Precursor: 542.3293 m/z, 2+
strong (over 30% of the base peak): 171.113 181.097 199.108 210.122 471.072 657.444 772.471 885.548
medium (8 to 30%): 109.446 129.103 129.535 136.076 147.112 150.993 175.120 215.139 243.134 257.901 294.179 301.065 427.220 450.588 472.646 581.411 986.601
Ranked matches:
- PTIN[Deamidated]QLIRK: 99%
Modified residues: deamidation on N4
Elemental formula: C48H86N14O14
Matched intensity: 60%
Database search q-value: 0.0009
Protein: Small ribosomal subunit protein uS12 (rpsL, P21472)
Location: 2-10
Observed mass: 1082.644 Da
Stretches of unproven order: Q5-R8
Fragment ions: y1-H2O at 129.103 | y1 at 147.112 | a2 at 171.113 | b2-H2O at 181.097 | b2 at 199.108 | internal TI at 215.139 | b3-H2O at 294.179 | b4 at 427.220 | y5 at 657.444 | y6 at 772.471 | y7 at 885.548 | y8 at 986.601

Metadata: Organism(s): Bacillus subtilis subsp. subtilis str. 168. The sample: strain: 168. The sample was digested using trypsin. MS used: Q Exactive.